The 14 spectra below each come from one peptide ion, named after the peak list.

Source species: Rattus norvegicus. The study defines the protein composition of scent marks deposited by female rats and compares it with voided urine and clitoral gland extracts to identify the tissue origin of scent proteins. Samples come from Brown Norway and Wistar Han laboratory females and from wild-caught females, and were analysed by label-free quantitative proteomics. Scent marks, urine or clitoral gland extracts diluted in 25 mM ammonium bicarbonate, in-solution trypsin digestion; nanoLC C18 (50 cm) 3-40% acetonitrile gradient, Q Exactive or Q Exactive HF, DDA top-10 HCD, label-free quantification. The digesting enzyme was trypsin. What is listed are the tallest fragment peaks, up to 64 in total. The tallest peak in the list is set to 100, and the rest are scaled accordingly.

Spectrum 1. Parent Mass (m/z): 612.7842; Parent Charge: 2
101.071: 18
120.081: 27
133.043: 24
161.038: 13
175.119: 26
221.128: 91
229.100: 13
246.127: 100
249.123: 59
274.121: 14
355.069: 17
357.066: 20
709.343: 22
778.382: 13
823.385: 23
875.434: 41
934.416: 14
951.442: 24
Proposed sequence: C[Carbamidomethyl]LQNGGFC[Carbamidomethyl]LR [high, 90%]
Formula: C50H81N17O15S2; Bonds covered: 4 of 9; Neutral mass: 1223.554 Da
Ions assigned: imm. Q 101.07, imm. F 120.08, a1 133.04, y1 175.12, a2 246.13, b2 274.12, y6 709.34, y7 823.39, y8-NH3 934.42, y8 951.44

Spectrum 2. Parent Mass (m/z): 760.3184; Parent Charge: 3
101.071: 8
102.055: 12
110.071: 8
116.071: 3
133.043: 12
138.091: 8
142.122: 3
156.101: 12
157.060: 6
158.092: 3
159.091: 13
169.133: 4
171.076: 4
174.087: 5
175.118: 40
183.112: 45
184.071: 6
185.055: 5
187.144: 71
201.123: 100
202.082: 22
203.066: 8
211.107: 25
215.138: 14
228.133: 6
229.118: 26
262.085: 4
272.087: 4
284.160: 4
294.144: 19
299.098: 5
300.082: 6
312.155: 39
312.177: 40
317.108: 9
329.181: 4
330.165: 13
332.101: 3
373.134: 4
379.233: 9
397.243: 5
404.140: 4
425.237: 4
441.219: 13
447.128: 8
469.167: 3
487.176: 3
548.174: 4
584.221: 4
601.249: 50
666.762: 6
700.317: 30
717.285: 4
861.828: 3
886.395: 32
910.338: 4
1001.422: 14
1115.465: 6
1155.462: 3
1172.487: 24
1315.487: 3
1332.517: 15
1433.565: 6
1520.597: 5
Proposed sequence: EVTINSDSTC[Carbamidomethyl]GNDWVC[Carbamidomethyl]EHR [very high, 99%]
Formula: C91H139N29O36S2; Bonds covered: 15 of 18; Neutral mass: 2277.933 Da
Ions assigned: a1 102.06, imm. H 110.07, imm. C(cam) 133.04, y1-NH3 158.09, imm. W 159.09, int NS-CO 174.09, y1 175.12, int NS-H2O 184.07, int SD-H2O 185.06, int TI-CO 187.14, a2 201.12, int NS 202.08, int SD 203.07, b2-H2O 211.11, int TI 215.14, int IN 228.13, b2 229.12, int TC[Carbamidomethyl] 262.09, int NSD-H2O 299.10, b3-H2O 312.16, y2 312.18, int NSD 317.11, int TIN 329.18, b3 330.17, int C[Carbamidomethyl]GN 332.10, int NSDS 404.14, b4-H2O 425.24, y3 441.22, int C[Carbamidomethyl]GND 447.13, y4-NH3 584.22, y4 601.25, y10++ 666.76, y5 700.32, y11++ 717.29, y14++ 861.83, y6 886.40, y15-NH3++ 910.34, y7 1001.42, y8 1115.47, y9-NH3 1155.46, y9 1172.49, y10-NH3 1315.49, y10 1332.52, y11 1433.57, y12 1520.60

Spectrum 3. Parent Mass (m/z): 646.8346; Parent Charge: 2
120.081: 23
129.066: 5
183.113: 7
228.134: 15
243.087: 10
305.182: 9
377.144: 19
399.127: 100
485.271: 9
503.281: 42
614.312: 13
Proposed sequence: GAVFTWQPTTGK [high, 90%]
Formula: C60H89N15O17; Bonds covered: 4 of 11; Neutral mass: 1291.655 Da
Ions assigned: imm. F 120.08, b2 129.07, b3 228.13, y3 305.18, y5-H2O 485.27, y5 503.28, y6-NH3 614.31

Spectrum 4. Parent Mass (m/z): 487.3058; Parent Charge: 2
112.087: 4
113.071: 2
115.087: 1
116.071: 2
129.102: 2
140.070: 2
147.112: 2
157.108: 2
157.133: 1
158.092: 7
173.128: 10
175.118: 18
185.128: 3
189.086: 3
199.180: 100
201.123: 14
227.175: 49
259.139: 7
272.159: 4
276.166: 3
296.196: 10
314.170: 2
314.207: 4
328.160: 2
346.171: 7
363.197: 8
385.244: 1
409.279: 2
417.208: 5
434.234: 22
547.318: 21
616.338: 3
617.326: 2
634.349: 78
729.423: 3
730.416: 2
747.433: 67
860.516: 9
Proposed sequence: LLISLASTR [very high, 99%]
Formula: C43H80N12O13; Bonds covered: 8 of 8; Neutral mass: 972.597 Da
Ions assigned: imm. R-NH3 112.09, y1-H2O 157.11, int LA-CO 157.13, y1-NH3 158.09, int IS-CO 173.13, y1 175.12, int LA 185.13, int ST 189.09, a2 199.18, int IS 201.12, b2 227.18, y2-NH3 259.14, int SLA 272.16, y2 276.17, int LIS-H2O 296.20, int LIS 314.21, y3-NH3 346.17, y3 363.20, int ISLA 385.24, b4-H2O 409.28, y4-NH3 417.21, y4 434.23, y5 547.32, y6-H2O 616.34, y6-NH3 617.33, y6 634.35, y7-H2O 729.42, y7 747.43, y8 860.52

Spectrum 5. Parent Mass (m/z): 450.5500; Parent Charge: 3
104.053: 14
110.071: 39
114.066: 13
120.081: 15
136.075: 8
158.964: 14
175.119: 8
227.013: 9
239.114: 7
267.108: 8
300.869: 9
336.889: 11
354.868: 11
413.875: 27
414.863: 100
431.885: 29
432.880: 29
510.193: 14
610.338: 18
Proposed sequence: HEAGDVMGGHAIR [high, 90%]
Formula: C55H88N20O18S; Bonds covered: 4 of 12; Neutral mass: 1348.628 Da
Ions assigned: imm. M 104.05, imm. H 110.07, y1 175.12, a2 239.11, b2 267.11, b5 510.19, y6 610.34

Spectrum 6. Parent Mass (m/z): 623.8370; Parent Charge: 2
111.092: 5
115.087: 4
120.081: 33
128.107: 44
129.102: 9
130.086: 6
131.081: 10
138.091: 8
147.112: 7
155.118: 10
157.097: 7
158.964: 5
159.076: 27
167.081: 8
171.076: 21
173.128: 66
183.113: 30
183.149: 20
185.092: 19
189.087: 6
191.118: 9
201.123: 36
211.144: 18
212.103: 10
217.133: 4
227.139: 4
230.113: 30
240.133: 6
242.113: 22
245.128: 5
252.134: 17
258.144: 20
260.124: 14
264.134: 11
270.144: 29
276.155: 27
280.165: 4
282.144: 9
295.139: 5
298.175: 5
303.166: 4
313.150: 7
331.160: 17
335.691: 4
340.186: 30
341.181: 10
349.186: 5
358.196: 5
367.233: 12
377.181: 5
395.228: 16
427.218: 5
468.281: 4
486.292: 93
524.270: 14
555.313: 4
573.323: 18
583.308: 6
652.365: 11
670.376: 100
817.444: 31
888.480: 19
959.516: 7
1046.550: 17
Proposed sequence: VTSAAFPSPIEK [very high, 99%]
Formula: C57H91N13O18; Bonds covered: 9 of 11; Neutral mass: 1245.659 Da
Ions assigned: imm. F 120.08, y1-H2O 129.10, y1-NH3 130.09, int SA-CO 131.08, y1 147.11, int PS-CO 157.10, int SA 159.08, int PS-H2O 167.08, int TS-H2O 171.08, a2 173.13, b2-H2O 183.11, int PI-CO 183.15, int PS 185.09, int TS 189.09, b2 201.12, int PI 211.14, int SAA-H2O 212.10, int FP-CO 217.13, int SAA 230.11, int TSA-H2O 242.11, int FP 245.13, y2-H2O 258.14, int TSA 260.12, int PSP-H2O 264.13, b3-H2O 270.14, y2 276.16, int SPI-H2O 280.17, int PSP 282.14, int SPI 298.18, int TSAA 331.16, y6++ 335.69, int PIE 340.19, b4-H2O 341.18, int SAAF 377.18, int PSPI 395.23, int SPIE 427.22, y4-H2O 468.28, y4 486.29, int PSPIE 524.27, y5-H2O 555.31, y5 573.32, y6-H2O 652.37, y6 670.38, y7 817.44, y8 888.48, y9 959.52, y10 1046.55

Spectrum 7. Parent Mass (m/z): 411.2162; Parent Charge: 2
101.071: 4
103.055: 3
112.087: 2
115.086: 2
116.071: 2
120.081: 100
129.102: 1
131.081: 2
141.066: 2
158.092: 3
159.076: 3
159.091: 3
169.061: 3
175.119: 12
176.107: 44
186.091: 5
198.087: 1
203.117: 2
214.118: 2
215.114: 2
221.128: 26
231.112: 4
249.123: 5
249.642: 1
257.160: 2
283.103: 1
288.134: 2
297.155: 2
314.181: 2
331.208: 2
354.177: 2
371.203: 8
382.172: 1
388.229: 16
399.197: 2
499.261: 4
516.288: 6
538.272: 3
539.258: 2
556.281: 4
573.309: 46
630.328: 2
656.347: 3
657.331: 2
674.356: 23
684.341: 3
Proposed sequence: FTGQGGVR [very high, 99%]
Formula: C35H56N12O11; Bonds covered: 6 of 7; Neutral mass: 820.418 Da
Ions assigned: imm. Q 101.07, imm. R-NH3 112.09, imm. F 120.08, int TG-CO 131.08, int TG-H2O 141.07, y1-NH3 158.09, int TG 159.08, y1 175.12, int GGV 214.12, a2 221.13, b2-H2O 231.11, b2 249.12, y2-NH3 257.16, b3-H2O 288.13, y3-NH3 314.18, y3 331.21, y4-NH3 371.20, y4 388.23, y5-NH3 499.26, y5 516.29, y6-NH3 556.28, y6 573.31, y7-H2O 656.35, y7-NH3 657.33, y7 674.36

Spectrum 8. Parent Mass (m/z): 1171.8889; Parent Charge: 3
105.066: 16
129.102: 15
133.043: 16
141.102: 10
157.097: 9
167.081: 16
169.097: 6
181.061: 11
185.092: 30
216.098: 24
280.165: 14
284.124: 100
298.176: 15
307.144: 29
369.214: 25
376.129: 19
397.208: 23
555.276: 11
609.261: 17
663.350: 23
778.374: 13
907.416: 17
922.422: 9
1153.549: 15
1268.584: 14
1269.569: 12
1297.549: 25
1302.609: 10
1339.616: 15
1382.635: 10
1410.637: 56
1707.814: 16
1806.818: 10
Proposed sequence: SQC[Carbamidomethyl]LAEIEHDNIPADLPSIAADFVEDKEVC[Carbamidomethyl]K [high, 90%]
Formula: C150H237N39O54S2; Bonds covered: 12 of 30; Neutral mass: 3512.645 Da
Ions assigned: y1-H2O 129.10, imm. C(cam) 133.04, int PA-CO 141.10, int PS-CO 157.10, int PS-H2O 167.08, int PA 169.10, int PS 185.09, b2 216.10, int LPS-H2O 280.17, int PAD 284.12, int LPS 298.18, y2 307.14, int PSIA 369.21, b3 376.13, int IPAD 397.21, int PSIAAD 555.28, y5 663.35, y6 778.37, y7 907.42, y9 1153.55, y10 1268.58, b11 1297.55, y11 1339.62, a12 1382.64, b12 1410.64, y15 1707.81, b16 1806.82

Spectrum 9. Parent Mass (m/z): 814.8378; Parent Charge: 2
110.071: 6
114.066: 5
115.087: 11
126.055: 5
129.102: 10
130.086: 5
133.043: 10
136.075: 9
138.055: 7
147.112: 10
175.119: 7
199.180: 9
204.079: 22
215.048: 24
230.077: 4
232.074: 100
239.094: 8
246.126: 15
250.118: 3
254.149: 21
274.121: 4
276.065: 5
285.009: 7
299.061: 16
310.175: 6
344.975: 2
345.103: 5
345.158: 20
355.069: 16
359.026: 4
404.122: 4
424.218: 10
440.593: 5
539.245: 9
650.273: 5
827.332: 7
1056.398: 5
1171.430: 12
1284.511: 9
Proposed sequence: AC[Carbamidomethyl]ILDNDC[Carbamidomethyl]QDNYK [very high, 99%]
Formula: C65H101N19O26S2; Bonds covered: 9 of 12; Neutral mass: 1627.661 Da
Ions assigned: y1-H2O 129.10, y1-NH3 130.09, imm. C(cam) 133.04, imm. Y 136.08, y1 147.11, a2 204.08, int DN 230.08, b2 232.07, int C[Carbamidomethyl]I-CO 246.13, int C[Carbamidomethyl]I 274.12, int DC[Carbamidomethyl] 276.07, y2 310.18, int DND 345.10, b3 345.16, int DC[Carbamidomethyl]Q 404.12, y3 424.22, y4 539.25, y5-NH3 650.27, y6 827.33, y8 1056.40, y9 1171.43, y10 1284.51

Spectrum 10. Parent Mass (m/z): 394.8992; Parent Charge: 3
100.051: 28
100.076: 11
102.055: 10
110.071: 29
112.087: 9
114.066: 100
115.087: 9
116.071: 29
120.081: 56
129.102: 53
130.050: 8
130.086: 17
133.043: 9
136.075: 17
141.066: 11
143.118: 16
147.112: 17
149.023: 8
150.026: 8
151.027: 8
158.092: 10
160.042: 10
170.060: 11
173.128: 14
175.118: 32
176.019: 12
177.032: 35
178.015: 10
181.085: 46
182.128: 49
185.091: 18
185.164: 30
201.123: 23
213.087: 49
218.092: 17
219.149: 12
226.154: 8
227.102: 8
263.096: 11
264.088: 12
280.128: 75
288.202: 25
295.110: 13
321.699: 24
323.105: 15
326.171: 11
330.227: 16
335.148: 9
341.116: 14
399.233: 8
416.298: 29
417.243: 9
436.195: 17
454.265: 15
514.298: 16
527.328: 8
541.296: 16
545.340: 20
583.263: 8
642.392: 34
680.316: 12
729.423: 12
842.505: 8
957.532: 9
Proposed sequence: KPDLSPELRK [very high, 99%]
Formula: C52H91N15O16; Bonds covered: 7 of 9; Neutral mass: 1181.676 Da
Ions assigned: imm. E 102.06, imm. R-NH3 112.09, y1-H2O 129.10, y1-NH3 130.09, y1 147.11, b2 226.15, y5++ 321.70, y3 416.30, b4 454.27, y4-H2O 527.33, b5 541.30, y4 545.34, y5 642.39, y6 729.42, y7 842.51, y8 957.53

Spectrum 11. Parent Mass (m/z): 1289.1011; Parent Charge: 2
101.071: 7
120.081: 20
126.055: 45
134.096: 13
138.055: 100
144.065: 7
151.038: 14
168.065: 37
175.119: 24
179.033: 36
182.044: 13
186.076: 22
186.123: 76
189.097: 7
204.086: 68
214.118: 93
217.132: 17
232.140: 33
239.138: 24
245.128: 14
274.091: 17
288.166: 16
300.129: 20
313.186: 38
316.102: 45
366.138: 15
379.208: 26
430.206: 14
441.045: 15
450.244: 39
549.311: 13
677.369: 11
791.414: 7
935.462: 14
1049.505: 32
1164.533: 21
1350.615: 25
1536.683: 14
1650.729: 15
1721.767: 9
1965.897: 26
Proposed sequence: NVVNGQPFANWWDNGSNQVAFGR [very high, 99%]
Formula: C115H161N35O34; Bonds covered: 17 of 22; Neutral mass: 2576.188 Da
Ions assigned: imm. Q 101.07, imm. F 120.08, y1 175.12, a2 186.12, b2 214.12, int PF-CO 217.13, y2 232.14, int PF 245.13, int NGQ 300.13, b3 313.19, y3 379.21, int GQPF 430.21, y4 450.24, y5 549.31, y6 677.37, y7 791.41, y9 935.46, y10 1049.51, y11 1164.53, y12 1350.62, y13 1536.68, y14 1650.73, y15 1721.77, y17 1965.90

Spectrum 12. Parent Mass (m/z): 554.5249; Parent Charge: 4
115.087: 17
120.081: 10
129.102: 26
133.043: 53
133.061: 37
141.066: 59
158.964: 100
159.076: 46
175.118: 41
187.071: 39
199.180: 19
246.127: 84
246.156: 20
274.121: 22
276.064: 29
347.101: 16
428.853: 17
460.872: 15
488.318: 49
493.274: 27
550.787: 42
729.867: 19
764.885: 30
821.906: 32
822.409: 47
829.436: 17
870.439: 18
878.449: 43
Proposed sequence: ADC[Carbamidomethyl]IINANKDDRPEDLSLR [very high, 99%]
Formula: C90H151N29O34S; Bonds covered: 10 of 18; Neutral mass: 2214.070 Da
Ions assigned: imm. C(cam) 133.04, a2 159.08, y1 175.12, b2 187.07, b3 347.10, y4 488.32, y8++ 493.27, y9++ 550.79, y13++ 764.89, y14++ 821.91, y14++ 13C 822.41, y7 829.44, y15++ 878.45

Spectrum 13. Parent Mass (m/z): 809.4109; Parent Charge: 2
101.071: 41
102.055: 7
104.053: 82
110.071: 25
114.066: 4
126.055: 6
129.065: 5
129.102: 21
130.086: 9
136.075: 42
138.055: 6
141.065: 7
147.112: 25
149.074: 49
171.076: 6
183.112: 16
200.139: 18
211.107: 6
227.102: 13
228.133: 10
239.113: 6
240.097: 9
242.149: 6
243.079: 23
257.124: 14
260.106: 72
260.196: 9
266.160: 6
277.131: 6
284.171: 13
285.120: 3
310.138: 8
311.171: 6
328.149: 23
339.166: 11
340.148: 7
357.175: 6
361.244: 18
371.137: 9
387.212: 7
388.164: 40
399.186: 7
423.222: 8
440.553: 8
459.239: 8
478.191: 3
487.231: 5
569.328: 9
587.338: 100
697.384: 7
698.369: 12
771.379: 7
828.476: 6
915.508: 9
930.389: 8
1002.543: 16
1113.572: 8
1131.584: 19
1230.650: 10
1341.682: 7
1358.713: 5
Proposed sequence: MQQVESSLQPETLK [very high, 99%]
Formula: C68H116N18O25S; Bonds covered: 10 of 13; Neutral mass: 1616.807 Da
Ions assigned: imm. Q 101.07, imm. E 102.06, imm. M 104.05, y1-H2O 129.10, y1-NH3 130.09, y1 147.11, int QV-CO 200.14, int PE 227.10, int QV 228.13, int LQ 242.15, b2-NH3 243.08, int QQ 257.12, b2 260.11, y2 260.20, int PET-H2O 310.14, int PET 328.15, int QVE-H2O 339.17, int QVE 357.18, y3 361.24, b3-NH3 371.14, b3 388.16, a4 459.24, b4 487.23, y5-H2O 569.33, y5 587.34, y6-H2O 697.38, y6-NH3 698.37, y7 828.48, y8 915.51, y9 1002.54, y10-H2O 1113.57, y10 1131.58, y11 1230.65, y12-NH3 1341.68, y12 1358.71

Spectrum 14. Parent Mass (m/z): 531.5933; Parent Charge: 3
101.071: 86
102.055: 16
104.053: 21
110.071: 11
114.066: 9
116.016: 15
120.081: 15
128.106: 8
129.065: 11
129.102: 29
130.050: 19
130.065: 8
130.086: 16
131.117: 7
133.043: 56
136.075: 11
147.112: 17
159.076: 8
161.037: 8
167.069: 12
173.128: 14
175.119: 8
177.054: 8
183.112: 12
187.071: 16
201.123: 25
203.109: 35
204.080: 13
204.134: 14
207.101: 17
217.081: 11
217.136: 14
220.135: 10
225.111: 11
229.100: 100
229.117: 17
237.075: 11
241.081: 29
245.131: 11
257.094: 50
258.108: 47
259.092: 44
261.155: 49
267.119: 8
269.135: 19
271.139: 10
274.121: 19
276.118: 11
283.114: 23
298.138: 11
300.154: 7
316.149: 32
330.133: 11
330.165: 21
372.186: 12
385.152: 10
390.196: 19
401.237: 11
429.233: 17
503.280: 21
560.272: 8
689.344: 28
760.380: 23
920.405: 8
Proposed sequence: VTDLMLC[Carbamidomethyl]AGELEGGK [very high, 99%]
Formula: C66H113N17O24S2; Bonds covered: 12 of 14; Neutral mass: 1591.758 Da
Ions assigned: imm. E 102.06, imm. M 104.05, y1-H2O 129.10, y1-NH3 130.09, imm. C(cam) 133.04, y1 147.11, a2 173.13, b2-H2O 183.11, b2 201.12, y2 204.13, int AGE 258.11, y3 261.16, b3-H2O 298.14, int GEL 300.15, b3 316.15, int TDL 330.17, y4-H2O 372.19, y4 390.20, a4 401.24, b4 429.23, y5 503.28, b5 560.27, y7 689.34, y8 760.38, y9 920.41